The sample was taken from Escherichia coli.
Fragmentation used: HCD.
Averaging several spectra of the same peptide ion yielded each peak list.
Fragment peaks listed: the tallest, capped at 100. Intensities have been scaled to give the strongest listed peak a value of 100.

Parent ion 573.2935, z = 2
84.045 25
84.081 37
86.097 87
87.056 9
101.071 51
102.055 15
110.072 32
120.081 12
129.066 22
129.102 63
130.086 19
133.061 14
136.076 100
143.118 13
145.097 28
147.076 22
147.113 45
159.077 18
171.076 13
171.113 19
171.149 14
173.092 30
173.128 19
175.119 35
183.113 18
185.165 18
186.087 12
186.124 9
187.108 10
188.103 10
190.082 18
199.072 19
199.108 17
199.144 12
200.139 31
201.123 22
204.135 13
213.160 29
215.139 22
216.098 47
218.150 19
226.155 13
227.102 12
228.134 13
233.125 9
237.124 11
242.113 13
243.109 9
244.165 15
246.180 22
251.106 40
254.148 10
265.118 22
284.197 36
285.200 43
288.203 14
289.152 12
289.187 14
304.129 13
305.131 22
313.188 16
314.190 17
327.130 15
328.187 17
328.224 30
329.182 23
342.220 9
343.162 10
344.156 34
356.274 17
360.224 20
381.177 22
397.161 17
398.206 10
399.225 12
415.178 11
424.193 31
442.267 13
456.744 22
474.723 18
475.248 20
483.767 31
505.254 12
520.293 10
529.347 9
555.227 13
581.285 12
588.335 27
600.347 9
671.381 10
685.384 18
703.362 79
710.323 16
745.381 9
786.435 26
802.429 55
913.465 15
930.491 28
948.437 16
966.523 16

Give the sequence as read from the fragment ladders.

Given a precursor m/z of 573.2935 and a charge of 2+, the neutral mass equals 1144.572 Da.

y series, C-terminal end first, starting from the mass of water plus a proton (19.018):
y1 147.113: +128.095 = K
y2 218.150: +71.037 = A
y3 289.187: +71.037 = A
y4 360.224: +71.037 = A
y5 475.248: +115.024 = D
y6 588.335: +113.087 = L/I
y7 703.362: +115.027 = D
y8 802.429: +99.067 = V
y9 930.491: +128.062 = Q
Between the last y ion and the whole peptide (MH+): 215.09 = a gap, perhaps N + T, or Q + S

For the b series, read from the N-terminus and start from a proton (1.007):
b2 216.098: +215.091 = a gap, perhaps N + T, or Q + S
b3 344.156: +128.058 = Q

So far the sequence reads <gap 215.091>QVDLDAAAK, with masses in place of the unread parts. L stands for leucine or isoleucine, which have the same mass.

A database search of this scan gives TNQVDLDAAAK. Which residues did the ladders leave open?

The gap of 215.091 is TN, calculated 215.091.
The peptide's calculated mass is 1144.572 Da.

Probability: 0.99
Annotated peaks:
- y1, 147.113
- y2, 218.150
- y3, 289.187
- y4, 360.224
- y5, 475.248
- y6, 588.335
- y7, 703.362
- y8, 802.429
- y9, 930.491
- b2, 216.098
- b3, 344.156
- y1-H2O, 129.102
- y1-NH3, 130.086
- y2-H2O, 200.139
- y2-NH3, 201.123
- y4-H2O, 342.220
- y9-NH3, 913.465
- y9-H2O²⁺, 456.744
- b2-NH3, 199.072
- b3-NH3, 327.130
- a2, 188.103
- VDL internal, 328.187
- QVD internal, 343.162
- DLDA internal, 415.178
- imm(Q-NH3), 84.045
- imm(K-NH3), 84.081
- imm(L/I), 86.097
- imm(N), 87.056
- imm(Q), 101.071